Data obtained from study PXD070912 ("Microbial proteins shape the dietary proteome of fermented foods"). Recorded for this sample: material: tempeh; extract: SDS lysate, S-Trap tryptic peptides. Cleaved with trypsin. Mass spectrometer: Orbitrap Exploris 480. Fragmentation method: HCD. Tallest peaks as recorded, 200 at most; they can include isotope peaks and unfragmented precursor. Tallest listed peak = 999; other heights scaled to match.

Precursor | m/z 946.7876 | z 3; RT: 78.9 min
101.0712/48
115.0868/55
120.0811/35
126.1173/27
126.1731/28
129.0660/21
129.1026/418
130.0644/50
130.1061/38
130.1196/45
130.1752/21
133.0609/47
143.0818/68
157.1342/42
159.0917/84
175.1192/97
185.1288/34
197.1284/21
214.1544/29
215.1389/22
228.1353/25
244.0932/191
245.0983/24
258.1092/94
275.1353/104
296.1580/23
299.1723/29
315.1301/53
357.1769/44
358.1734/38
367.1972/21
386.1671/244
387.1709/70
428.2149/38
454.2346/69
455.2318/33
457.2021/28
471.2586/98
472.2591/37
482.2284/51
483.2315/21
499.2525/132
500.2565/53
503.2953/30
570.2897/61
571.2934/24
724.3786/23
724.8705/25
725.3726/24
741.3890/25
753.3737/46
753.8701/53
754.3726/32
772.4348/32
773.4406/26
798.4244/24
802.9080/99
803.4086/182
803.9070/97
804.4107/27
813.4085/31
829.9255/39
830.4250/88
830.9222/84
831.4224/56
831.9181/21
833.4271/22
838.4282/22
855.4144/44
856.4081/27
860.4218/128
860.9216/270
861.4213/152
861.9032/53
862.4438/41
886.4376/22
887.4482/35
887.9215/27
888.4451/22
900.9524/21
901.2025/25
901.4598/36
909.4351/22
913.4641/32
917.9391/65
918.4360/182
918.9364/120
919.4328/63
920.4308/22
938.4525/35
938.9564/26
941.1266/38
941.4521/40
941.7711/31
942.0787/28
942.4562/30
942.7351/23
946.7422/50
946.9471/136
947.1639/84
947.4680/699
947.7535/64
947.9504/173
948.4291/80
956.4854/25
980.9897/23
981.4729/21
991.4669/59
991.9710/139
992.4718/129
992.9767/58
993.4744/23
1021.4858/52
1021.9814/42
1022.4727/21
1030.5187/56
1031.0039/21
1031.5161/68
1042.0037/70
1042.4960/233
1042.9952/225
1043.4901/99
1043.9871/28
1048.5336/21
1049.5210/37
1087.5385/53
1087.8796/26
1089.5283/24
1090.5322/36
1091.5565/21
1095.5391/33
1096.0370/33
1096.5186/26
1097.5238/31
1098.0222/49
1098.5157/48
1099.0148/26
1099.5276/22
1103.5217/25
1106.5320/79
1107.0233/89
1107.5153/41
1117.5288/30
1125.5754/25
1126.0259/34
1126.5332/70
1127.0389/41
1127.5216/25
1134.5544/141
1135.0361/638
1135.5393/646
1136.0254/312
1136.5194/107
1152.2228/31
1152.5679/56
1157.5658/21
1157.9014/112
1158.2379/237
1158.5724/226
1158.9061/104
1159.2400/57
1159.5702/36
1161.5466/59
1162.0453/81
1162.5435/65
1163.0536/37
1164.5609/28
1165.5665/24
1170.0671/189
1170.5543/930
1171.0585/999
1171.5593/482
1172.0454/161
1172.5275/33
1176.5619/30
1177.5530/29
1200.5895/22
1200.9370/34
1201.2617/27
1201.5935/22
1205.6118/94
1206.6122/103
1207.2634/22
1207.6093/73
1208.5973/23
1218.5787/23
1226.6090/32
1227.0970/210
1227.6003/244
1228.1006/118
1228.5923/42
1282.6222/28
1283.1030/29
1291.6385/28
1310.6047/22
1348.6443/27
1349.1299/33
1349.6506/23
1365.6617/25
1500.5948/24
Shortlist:
1. AADQIAGQ[Deamidated]TFN[Deamidated]DVGRFDEEGVVNVER: leaning, 80%
Neutral mass: 2837.341 Da
What each peak is: [(175.1192, "y1"), (772.4348, "y7"), (901.4598, "y8"), (1030.5187, "y9"), (724.8705, "y12(2+)"), (753.3737, "y13(2+)"), (802.9080, "y14(2+)"), (860.4218, "y15(2+)"), (917.9391, "y16(2+)"), (991.4669, "y17(2+)"), (1042.0037, "y18(2+)"), (1106.5320, "y19(2+)"), (1135.0361, "y20(2+)"), (1170.5543, "y21(2+)"), (1227.0970, "y22(2+)"), (1348.6443, "y24(2+)"), (143.0818, "b2"), (258.1092, "b3"), (386.1671, "b4"), (499.2525, "b5"), (570.2897, "b6"), (1161.5466, "b22(2+)"), (1218.5787, "b23(2+)"), (1127.5216, "y10-H2O"), (909.4351, "y16-NH3(2+)"), (1097.5238, "y19-H2O(2+)"), (1098.0222, "y19-NH3(2+)"), (1126.0259, "y20-H2O(2+)"), (1126.5332, "y20-NH3(2+)"), (1282.6222, "y23-NH3(2+)"), (482.2284, "b5-NH3"), (115.0868, "a2"), (358.1734, "a4"), (471.2586, "a5"), (129.0660, "AG internal"), (157.1342, "IA-CO internal"), (185.1288, "IA internal"), (244.0932, "DQ internal"), (315.1301, "ADQ internal"), (357.1769, "DQI internal"), (428.2149, "ADQI internal"), (101.0712, "imm(Q)"), (120.0811, "imm(F)"), (245.0983, "DQ internal M+1"), (387.1709, "b4 M+1"), (472.2591, "a5 M+1"), (483.2315, "b5-NH3 M+1"), (500.2565, "b5 M+1"), (571.2934, "b6 M+1"), (725.3726, "y12(2+) M+1"), (753.8701, "y13(2+) M+1"), (754.3726, "y13(2+) M+2"), (773.4406, "y7 M+1"), (803.4086, "y14(2+) M+1"), (803.9070, "y14(2+) M+2"), (804.4107, "y14(2+) M+3"), (991.9710, "y17(2+) M+1"), (992.4718, "y17(2+) M+2"), (992.9767, "y17(2+) M+3"), (1031.5161, "y9 M+1"), (1098.5157, "y19-NH3(2+) M+1"), (1099.0148, "y19-NH3(2+) M+2"), (1127.0389, "y20-NH3(2+) M+1"), (1135.5393, "y20(2+) M+1"), (1162.0453, "b22(2+) M+1"), (1162.5435, "b22(2+) M+2"), (1163.0536, "b22(2+) M+3"), (1171.0585, "y21(2+) M+1"), (1171.5593, "y21(2+) M+2"), (1227.6003, "y22(2+) M+1"), (1228.1006, "y22(2+) M+2"), (1228.5923, "y22(2+) M+3")]